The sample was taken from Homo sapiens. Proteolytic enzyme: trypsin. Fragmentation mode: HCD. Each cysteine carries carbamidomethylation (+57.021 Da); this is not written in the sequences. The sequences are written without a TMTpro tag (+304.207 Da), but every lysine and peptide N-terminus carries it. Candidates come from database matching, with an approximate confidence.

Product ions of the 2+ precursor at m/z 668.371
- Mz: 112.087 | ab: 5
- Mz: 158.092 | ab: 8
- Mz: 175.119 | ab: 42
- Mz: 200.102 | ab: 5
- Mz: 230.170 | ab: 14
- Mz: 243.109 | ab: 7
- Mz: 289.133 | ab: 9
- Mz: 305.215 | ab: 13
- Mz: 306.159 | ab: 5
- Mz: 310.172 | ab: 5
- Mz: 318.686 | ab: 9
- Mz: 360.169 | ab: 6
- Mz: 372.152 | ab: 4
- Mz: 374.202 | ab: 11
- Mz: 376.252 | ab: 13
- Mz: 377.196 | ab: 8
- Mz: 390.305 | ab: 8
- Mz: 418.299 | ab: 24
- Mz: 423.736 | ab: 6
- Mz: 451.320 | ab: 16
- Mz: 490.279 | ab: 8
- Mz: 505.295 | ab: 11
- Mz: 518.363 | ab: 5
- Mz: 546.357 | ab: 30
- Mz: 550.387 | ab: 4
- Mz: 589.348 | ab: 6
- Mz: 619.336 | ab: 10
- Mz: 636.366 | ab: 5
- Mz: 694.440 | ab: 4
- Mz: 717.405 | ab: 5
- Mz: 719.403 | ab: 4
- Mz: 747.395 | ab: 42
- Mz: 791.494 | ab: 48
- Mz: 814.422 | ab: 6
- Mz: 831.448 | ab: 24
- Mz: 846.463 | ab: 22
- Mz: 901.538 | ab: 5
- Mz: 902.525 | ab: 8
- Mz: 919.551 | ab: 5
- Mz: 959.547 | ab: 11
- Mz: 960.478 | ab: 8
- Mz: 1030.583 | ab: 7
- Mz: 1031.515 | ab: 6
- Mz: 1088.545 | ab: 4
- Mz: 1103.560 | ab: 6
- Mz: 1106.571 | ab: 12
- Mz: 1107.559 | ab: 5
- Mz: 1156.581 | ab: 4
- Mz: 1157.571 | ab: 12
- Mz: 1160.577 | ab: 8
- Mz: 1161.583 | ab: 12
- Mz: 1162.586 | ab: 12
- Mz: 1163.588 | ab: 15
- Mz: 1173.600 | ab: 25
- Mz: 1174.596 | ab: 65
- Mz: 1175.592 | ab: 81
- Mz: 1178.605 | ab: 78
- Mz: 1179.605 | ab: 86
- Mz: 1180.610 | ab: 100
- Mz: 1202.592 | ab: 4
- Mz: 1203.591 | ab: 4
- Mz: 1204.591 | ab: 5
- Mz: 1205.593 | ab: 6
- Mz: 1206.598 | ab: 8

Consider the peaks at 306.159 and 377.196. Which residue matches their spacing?
The match is alanine (A): gap 71.037, residue mass 71.037.

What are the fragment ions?
175.119: y1 +R
306.159: y2 +M
377.196: y3 +A
490.279: y4 +L
589.348: y5 +V
717.405: y6 +Q
831.448: y7 +N
376.252: b1 +A
505.295: b2 +E
619.336: b3 +N
747.395: b4 +Q
846.463: b5 +V
959.547: b6 +L
1030.583: b7 +A
158.092: y1-NH3
289.133: y2-NH3
360.169: y3-NH3
814.422: y7-NH3
719.403: a4
372.152: int(ENQ)
112.087: Imm-R-NH3
305.215: whole tag

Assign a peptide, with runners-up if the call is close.
AENQVLAMR
Match probability: 0.99

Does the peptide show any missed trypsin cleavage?
None were missed.

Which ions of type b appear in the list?
b1, b2, b3, b4, b5, b6 and b7.

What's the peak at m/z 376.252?
What appears at m/z 376.252 is b1, namely the first residue (A), charge 1+.

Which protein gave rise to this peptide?
B-cell receptor-associated protein 31 (BCAP31, P51572), residues 205 to 213.